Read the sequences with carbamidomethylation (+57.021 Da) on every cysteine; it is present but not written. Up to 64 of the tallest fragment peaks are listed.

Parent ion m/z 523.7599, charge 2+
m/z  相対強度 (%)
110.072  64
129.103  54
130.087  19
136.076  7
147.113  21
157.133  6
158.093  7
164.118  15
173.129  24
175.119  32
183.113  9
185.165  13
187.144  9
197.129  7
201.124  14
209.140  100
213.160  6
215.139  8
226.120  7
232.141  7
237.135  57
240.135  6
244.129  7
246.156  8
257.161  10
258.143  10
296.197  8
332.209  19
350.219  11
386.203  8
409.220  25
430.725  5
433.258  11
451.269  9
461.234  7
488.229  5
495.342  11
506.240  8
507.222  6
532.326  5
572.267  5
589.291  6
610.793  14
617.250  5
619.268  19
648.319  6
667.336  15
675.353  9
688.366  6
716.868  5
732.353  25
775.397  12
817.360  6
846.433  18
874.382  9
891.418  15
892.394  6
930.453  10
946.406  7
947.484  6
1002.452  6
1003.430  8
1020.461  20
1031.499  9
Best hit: ADKIEDEAR
Assignment confidence: 0.90
Runners-up: none in contention
Mods: none
Theoretical neutral mass: 1045.5040 Da
Error: +1.2 ppm
Cleavages seen: 5 of 8
Observed mass: 1045.505 Da
Stretches of unproven order: A1-D2, E5-E7
What each peak is: {"175.12": "y1", "732.35": "y6", "619.27": "y5", "246.16": "y2", "158.09": "y1-NH3", "430.73": "y7++"}
Another precursor seems to contribute: VTASVQAQDK (2+), giving y1 147.11, b2 201.12, y4 461.23, y5 589.29, y6 688.37, y7 775.40, y8 846.43, y9 947.48

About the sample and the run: Organism(s): Moorella thermoacetica ATCC 39073. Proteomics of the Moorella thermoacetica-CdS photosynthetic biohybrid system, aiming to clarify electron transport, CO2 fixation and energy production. Experimental condition: strain: ATCC 39073. The enzyme used for digestion was trypsin. Fragment spectra were generated by HCD and measured on Orbitrap Fusion Lumos.